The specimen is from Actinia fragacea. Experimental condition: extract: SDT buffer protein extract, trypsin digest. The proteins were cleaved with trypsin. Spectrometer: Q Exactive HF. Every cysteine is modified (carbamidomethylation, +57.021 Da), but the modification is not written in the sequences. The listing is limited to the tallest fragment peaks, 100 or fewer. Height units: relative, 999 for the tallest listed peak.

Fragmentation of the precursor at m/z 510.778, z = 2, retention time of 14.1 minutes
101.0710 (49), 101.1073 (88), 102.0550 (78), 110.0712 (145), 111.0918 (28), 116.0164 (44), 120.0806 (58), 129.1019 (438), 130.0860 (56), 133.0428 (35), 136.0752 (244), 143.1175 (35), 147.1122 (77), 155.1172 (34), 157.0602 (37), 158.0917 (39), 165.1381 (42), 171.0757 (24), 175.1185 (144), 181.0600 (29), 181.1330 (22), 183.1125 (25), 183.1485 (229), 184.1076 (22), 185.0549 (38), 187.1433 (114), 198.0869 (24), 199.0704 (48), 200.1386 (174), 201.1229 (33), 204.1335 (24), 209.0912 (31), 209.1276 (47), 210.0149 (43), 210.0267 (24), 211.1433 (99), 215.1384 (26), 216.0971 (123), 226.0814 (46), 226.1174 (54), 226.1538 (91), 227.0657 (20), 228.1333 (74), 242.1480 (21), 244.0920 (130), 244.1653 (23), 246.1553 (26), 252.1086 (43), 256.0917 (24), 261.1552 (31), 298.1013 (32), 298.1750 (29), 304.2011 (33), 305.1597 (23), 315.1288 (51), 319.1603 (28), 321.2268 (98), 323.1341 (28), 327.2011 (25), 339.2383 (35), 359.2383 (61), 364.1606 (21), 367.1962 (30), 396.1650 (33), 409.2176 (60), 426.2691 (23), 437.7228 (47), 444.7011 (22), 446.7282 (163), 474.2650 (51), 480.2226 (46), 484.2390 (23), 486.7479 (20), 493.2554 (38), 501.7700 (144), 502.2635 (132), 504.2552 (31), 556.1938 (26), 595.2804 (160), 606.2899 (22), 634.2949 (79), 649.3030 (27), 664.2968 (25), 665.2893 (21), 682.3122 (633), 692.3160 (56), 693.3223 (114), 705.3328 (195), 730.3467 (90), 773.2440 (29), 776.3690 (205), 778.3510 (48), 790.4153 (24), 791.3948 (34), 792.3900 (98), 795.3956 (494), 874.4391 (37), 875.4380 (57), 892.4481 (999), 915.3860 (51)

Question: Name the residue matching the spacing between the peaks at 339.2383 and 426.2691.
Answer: The match is serine (S): gap 87.0308, residue mass 87.0320.

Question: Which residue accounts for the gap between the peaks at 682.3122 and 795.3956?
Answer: The gap is 113.0834, which matches leucine or isoleucine (L/I), residue mass 113.0841.

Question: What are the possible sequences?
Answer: KPLSGESFR
Assignment confidence: almost certain
Could also be: none in contention

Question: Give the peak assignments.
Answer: y1 175.1185, y3 409.2176, y5 595.2804, y6 682.3122, y7 795.3956, y8 892.4481, y8++ 446.7282, b2 226.1538, b3 339.2383, b4 426.2691, b5++ 242.1480, y1-NH3 158.0917, y2-NH3 305.1597, y6-H2O 664.2968, y6-NH3 665.2893, y8-H2O 874.4391, y8-H2O++ 437.7228, b2-NH3 209.1276, b3-H2O 321.2268, a1 101.1073, precursor-H2O++ 501.7700, precursor-NH3++ 502.2635, internal-LS-H2O 183.1125, internal-PL-CO 183.1485, internal-LS 201.1229, internal-PL 211.1433, internal-PLS 298.1750, internal-PLSGE 484.2390, imm E 102.0550, imm F 120.0806

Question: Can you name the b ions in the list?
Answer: b2, b3, b4 and b5.

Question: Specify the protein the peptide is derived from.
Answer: Four and a half LIM domains protein 2-like (LOC116299766, A0A6P8IAU5, Actinia tenebrosa), residues 158 to 166.

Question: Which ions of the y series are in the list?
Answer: y1, y3, y5, y6, y7 and y8.

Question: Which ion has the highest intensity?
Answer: The ion y8 gives the peak at m/z 892.4481; it corresponds to the last 8 residues (PLSGESFR), charge 1+.